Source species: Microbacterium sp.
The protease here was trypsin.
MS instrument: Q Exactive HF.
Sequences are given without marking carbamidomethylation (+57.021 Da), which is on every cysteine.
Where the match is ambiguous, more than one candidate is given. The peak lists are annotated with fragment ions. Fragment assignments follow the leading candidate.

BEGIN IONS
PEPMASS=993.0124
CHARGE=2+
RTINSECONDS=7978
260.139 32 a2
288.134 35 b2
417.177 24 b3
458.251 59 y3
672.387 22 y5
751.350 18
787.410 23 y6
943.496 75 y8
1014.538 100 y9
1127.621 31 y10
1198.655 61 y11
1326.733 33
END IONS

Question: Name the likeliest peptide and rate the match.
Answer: TWEELQALAGVDLTPWR
Match confidence: 99%
Could also be: none found

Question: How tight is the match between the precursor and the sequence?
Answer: By calculation the m/z is 993.0100, which means an error of +2.4 ppm.

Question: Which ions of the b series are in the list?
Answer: b2 and b3.

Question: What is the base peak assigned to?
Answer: The ion observed at m/z 1014.538 is y9. It represents the last 9 residues (AGVDLTPWR), charge 1+.

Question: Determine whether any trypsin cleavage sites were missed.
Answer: Zero.